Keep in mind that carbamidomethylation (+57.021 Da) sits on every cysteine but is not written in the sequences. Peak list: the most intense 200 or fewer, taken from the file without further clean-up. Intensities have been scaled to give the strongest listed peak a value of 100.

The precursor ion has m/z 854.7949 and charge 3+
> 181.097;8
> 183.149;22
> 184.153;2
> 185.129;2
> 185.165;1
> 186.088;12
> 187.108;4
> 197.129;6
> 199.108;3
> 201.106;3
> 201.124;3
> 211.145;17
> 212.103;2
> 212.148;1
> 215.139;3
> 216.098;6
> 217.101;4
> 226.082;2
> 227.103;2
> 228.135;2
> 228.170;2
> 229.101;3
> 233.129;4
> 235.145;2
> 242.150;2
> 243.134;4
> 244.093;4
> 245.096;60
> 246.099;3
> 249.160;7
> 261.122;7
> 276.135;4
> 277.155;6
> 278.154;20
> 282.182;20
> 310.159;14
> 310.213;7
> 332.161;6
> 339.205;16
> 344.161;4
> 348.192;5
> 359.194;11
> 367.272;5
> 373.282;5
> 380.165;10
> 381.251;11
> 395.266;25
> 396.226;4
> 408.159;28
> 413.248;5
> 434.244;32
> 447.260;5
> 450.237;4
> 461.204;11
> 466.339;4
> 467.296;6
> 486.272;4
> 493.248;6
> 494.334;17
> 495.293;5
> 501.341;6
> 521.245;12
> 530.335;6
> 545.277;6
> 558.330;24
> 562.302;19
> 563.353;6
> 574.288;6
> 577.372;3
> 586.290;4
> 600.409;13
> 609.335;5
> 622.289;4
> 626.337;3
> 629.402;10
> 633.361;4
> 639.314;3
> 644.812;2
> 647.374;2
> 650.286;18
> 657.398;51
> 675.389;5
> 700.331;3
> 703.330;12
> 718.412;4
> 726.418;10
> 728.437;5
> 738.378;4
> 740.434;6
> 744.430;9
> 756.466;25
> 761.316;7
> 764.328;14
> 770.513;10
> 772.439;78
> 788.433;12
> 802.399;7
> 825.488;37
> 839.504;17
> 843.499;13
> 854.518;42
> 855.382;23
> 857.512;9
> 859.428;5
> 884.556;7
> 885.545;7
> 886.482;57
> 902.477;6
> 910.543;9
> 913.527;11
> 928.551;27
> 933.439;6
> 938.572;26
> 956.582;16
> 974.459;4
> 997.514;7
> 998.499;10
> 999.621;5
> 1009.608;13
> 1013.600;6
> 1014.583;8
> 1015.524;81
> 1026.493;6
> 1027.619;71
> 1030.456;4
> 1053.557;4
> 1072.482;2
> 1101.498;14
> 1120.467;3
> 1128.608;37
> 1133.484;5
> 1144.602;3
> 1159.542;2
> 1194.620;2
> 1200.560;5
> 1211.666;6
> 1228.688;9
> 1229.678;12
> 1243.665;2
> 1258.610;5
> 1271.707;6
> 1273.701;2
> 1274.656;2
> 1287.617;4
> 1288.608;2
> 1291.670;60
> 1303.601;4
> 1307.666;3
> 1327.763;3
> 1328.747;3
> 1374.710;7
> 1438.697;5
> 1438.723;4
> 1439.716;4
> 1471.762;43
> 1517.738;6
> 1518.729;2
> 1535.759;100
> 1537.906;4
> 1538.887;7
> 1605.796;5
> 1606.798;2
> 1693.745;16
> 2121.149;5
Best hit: VPIALYVSLAPM[Oxidation]YLENPLQGVMK
P(correct): 0.99
PTMs: oxidation on M12
Calculated monoisotopic mass: 2561.3637 Da
Precursor error: -0.3 ppm
Share of listed intensity explained: 67%
Cleavages seen: 19 of 22
Protein match: DNA-directed RNA polymerase I subunit RPA43 (RPA43, P46669)
Residues: 41-63
Observed mass: 2561.363 Da
Residues the ladder does not order: V1-P2, G20-V21, M22-K23
Labelled peaks:
1535.759,y(13)
1015.524,y(9)
772.439,y(7)
1027.619,b(10)
1291.670,y(11)
245.096,int(PM[Oxidation])
886.482,y(8)
657.398,b(6)
1471.762,y(13)-CH4SO
825.488,b(8)-H2O
1128.608,y(10)
434.244,y(4)
408.159,int(PM[Oxidation]Y)
938.572,b(9)-H2O
395.266,int(PIAL)
756.466,b(7)
558.330,int(PIALY)
183.149,int(PI-CO)
278.154,y(2)
282.182,int(PIA)
562.302,y(5)
650.286,int(PM[Oxidation]YLE)
494.334,b(5)
211.145,int(PI)
339.205,int(PLQ)
956.582,b(9)
764.328,int(PM[Oxidation]YLEN)
1009.608,b(10)-H2O
843.499,b(8)
186.088,int(QG)
521.245,int(PM[Oxidation]YL)
381.251,b(4)
998.499,y(9)-NH3
629.402,a(6)
1374.710,y(12)-CH4SO
249.160,int(LY-CO)
310.213,b(3)
997.514,y(9)-H2O
1271.707,b(12)
545.277,y(5)-NH3
197.129,b(2)
1517.738,y(13)-H2O
277.155,int(LY)
216.098,int(EN-CO)
447.260,int(ALYV)
348.192,int(ALY)
675.389,y(6)
495.293,int(PLQGV)
999.621,a(10)
1438.697,y(12)
243.134,int(LE)
187.108,int(VS)
244.093,int(EN)
396.226,int(PLQG)
466.339,a(5)
217.101,int(PM[Oxidation]-CO)
246.099,int(PM[Oxidation])+i
201.124,int(SL)
626.337,int(PLQGVM)
215.139,int(LE-CO)
242.150,int(LQ)
1274.656,y(11)-NH3
184.153,int(PI-CO)+i
226.082,int(EN-H2O)
1518.729,y(13)-H2O+i
212.103,int(NP)
185.129,int(IA)
212.148,int(PI)+i

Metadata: The sample is from Saccharomyces cerevisiae. Experimental condition: material: affinity pull-down eluate. Peptides were generated by digestion with trypsin. Spectra from Orbitrap Fusion Lumos. Multiply charged fragments may be listed at their singly charged m/z, since the data were charge-deconvoluted.